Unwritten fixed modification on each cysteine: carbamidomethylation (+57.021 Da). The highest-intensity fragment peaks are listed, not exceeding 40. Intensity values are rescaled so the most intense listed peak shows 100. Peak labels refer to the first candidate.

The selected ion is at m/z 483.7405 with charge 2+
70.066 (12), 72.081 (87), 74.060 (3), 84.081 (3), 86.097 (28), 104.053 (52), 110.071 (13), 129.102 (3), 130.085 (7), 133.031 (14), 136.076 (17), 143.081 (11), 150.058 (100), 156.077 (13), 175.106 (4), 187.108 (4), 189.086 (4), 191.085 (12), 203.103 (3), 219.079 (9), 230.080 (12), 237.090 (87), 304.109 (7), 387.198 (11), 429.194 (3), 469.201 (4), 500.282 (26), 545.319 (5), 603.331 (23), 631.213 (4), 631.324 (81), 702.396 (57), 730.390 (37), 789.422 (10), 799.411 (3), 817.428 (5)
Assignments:
Imm-V 72.08
Imm-T 74.06
Imm-L/I 86.10
Imm-M 104.05
y(1)+ 150.06
int(VS) 187.11
y(2)-H2O+ 219.08
y(2)+ 237.09
b(3)+ 387.20
b(4)+ 500.28
a(5)+ 603.33
b(5)+ 631.32
a(6)+ 702.40
b(6)+ 730.39
a(7)+ 789.42
b(7)-H2O+ 799.41
b(7)+ 817.43
Sequences that fit:
1. RTELMVSM: 0.99
Precursor mass error: -1.0 ppm; Explained intensity: 80%; Bonds covered: 5 of 7; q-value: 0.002; From protein: Serine/threonine-protein kinase MARK2 (MARK2, Q7KZI7); Taxon: Homo sapiens; Observed mass: 965.466 Da

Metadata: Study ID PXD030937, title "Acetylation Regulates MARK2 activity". Sample origin: Homo sapiens. Recorded for this sample: strain: 293A; material: immunopurified MARK2 gel band from transfected cells; genotype: MARK2-K82R (kinase inactive) overexpression. The digestion used trypsin. Instrument: Q Exactive HF (fragmentation by HCD).